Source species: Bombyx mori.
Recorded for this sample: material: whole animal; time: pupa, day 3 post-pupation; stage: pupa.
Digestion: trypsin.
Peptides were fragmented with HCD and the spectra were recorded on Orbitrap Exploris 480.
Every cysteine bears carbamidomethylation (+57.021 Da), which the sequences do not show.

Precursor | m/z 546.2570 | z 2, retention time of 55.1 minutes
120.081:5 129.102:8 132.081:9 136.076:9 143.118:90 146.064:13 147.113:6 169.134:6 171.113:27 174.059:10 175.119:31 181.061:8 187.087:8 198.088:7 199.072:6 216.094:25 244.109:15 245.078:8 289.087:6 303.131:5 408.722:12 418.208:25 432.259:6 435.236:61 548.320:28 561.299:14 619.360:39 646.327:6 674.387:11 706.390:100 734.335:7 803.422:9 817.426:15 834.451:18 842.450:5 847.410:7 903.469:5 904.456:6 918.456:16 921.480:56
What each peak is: 175.119 = y1 | 432.259 = y3 | 561.299 = y4 | 674.387 = y5 | 803.422 = y6 | 918.456 = y7 | 174.059 = b1 | 289.087 = b2 | 146.064 = a1
Assignment: [Acetyl]-MDEIEKER 0.99
Modified residues: acetylation on the N-terminus
Precursor error: +2.7 ppm
Cleavages seen: 6 of 7
Protein match: Mitochondrial carrier homolog (mtch, Q9U8L9)
Taxon: Bombyx mori
Likely interfering peptide: GISQSALPYR, charge 2, m/z 546.30; its peaks: 171.113 = b2 | 435.236 = y3 | 548.320 = y4 | 619.360 = y5 | 706.390 = y6 | 834.451 = y7 | 921.480 = y8